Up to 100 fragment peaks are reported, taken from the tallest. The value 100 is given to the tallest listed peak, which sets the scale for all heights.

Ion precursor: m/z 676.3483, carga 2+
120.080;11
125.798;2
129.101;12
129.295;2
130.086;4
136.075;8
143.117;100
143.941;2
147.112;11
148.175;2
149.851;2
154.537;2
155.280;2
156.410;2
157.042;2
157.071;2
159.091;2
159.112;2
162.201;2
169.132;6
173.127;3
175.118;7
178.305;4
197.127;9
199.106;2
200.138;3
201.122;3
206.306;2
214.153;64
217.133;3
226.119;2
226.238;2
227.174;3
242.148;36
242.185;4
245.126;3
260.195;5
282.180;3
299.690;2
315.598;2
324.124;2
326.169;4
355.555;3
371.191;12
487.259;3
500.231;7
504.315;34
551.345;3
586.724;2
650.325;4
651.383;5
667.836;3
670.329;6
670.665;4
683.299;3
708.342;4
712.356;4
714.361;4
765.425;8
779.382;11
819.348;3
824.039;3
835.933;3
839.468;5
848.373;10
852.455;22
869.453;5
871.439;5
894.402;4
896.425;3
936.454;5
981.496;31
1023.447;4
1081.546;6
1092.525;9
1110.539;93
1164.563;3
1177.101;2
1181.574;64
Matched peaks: 147.11 -> y1+ +K, 260.20 -> y2+ +I, 504.32 -> y4+ +PF, 651.38 -> y5+ +F, 765.43 -> y6+ +N, 852.46 -> y7+ +S, 981.50 -> y8+ +E, 1110.54 -> y9+ +E, 1181.57 -> y10+ +A, 242.15 -> b2+ +(cam)-IA, 371.19 -> b3+ +E, 500.23 -> b4+ +E, 848.37 -> b7+ +SNF, 129.10 -> y1-H2O+, 130.09 -> y1-NH3+, 242.19 -> y2-H2O+, 1092.53 -> y9-H2O+, 683.30 -> b6-H2O+, 143.12 -> a1+, 214.15 -> a2+, 667.84 -> precursor-NH3++, 217.13 -> internal-FP-CO, 245.13 -> internal-FP, 120.08 -> immonium F
Call: (cam)-IAEESNFPFIK
Estimated confidence: fair, 75%
Alternative assignments: something unlisted (speculative, 25%)
Observed mass: 1350.682 Da

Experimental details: Species: Homo sapiens. The proteins were cleaved with trypsin. Spectra from Orbitrap Fusion Lumos, fragmentation method HCD.